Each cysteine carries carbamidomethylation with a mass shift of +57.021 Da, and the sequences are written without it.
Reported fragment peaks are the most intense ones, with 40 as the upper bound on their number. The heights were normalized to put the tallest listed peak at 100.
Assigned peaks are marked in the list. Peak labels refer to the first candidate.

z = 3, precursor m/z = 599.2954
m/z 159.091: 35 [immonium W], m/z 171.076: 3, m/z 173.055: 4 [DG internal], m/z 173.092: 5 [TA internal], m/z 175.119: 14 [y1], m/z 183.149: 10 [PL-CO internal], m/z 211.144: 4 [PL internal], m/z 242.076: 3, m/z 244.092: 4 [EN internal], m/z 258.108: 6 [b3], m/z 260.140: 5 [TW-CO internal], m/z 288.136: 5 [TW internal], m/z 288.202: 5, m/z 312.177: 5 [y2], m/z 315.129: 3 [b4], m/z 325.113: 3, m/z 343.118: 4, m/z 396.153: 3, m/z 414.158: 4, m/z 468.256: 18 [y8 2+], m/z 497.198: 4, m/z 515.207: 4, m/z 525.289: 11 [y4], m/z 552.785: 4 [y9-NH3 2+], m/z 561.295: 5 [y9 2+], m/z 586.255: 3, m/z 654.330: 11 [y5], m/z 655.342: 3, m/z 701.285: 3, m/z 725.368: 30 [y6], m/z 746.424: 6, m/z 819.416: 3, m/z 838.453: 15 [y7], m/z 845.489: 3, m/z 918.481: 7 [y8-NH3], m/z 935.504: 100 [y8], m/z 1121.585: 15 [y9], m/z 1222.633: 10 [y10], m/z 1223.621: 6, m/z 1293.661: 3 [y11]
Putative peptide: AADGSTATWPLAENVHR
Confidence: near certain
Modified residues: none
Molecular formula: C77H118N24O26
Mass error: -0.3 ppm
Intensity explained: 84%
Bonds covered: 12 of 16
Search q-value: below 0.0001
Species: Cupriavidus metallidurans
Observed mass: 1794.864 Da
Residues whose order the peaks leave open: A1-D3, S5-T6, N14-V15

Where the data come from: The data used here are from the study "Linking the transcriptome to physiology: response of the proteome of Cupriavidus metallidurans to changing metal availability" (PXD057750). Organism: Cupriavidus metallidurans CH34. Recorded for this sample: medium: Tris-buffered mineral salt medium with sodium gluconate. The sample was digested using trypsin. The measurements used Orbitrap Exploris 480 as the mass spectrometer and HCD for fragmentation.